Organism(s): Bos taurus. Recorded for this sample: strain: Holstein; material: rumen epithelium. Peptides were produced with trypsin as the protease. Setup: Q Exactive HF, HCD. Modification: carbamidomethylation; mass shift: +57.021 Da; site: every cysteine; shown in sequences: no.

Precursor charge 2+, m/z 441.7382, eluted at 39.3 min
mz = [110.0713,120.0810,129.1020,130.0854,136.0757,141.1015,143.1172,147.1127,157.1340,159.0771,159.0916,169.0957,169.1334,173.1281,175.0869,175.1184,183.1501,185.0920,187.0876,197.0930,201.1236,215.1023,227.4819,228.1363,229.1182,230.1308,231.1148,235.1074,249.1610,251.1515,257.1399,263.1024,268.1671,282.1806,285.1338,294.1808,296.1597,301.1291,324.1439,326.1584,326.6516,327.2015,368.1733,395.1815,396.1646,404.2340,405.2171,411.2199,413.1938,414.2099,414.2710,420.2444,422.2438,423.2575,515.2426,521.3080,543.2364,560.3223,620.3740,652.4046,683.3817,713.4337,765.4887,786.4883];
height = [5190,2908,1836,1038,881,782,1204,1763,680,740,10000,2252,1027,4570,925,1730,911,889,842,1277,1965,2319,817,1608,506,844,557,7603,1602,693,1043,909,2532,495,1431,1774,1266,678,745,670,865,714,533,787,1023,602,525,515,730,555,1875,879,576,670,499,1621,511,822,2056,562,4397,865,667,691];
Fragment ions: y1 147.1127; y2 294.1808; y3 422.2438; y4 521.3080; y5 620.3740; b2 263.1024; y1-H2O 129.1020; y1-NH3 130.0854; y3-NH3 405.2171; a2 235.1074; int(VVQ) 327.2015; imm. F 120.0810
Best hit: DFVVQFK - 0.99
PTMs: none; Formula: C43H63N9O11; Error: -3.2 ppm; Intensity explained: 25%; Backbone bonds with an ion: 5 of 6; Residues whose order the peaks leave open: D1-F2